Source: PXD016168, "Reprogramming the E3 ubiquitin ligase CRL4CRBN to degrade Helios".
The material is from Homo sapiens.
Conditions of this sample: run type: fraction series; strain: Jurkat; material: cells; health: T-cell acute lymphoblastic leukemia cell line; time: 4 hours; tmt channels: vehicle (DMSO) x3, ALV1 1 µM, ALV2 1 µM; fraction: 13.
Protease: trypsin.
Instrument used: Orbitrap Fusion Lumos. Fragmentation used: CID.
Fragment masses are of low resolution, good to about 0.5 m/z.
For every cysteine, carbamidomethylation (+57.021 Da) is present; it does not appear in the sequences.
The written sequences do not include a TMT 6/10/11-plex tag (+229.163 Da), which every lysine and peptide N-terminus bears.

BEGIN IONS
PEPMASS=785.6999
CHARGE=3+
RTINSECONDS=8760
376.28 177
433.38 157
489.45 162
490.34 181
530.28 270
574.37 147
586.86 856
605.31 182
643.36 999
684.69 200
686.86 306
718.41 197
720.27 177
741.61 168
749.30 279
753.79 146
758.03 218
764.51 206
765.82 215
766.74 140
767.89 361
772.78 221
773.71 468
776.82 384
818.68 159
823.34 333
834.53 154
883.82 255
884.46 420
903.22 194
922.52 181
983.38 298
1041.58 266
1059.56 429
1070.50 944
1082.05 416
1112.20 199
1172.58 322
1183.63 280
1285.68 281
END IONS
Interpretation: MTVD(-h2o)ESGQLISCSMDDTVR [doubtful]; alternatively MT(-h2o)VDESGQLISCSMDDTVR [doubtful]; alternatively MTVDES(-h2o)GQLISCSMDDTVR [doubtful]
Measured neutral mass: 2354.078 Da
Ion assignments under the best match:
490.34  y4
605.31  y5
823.34  y7
983.38  y8
1070.50  y9
1183.63  y10
741.61  y13^2+
1059.56  b8
530.28  b8^2+
1172.58  b9
586.86  b9^2+
1285.68  b10
643.36  b10^2+
686.86  b11^2+
718.41  y6-H2O
758.03  b12-H2O^2+
1082.05  b18-H2O^2+
1041.58  b17^2+ or b8-H2O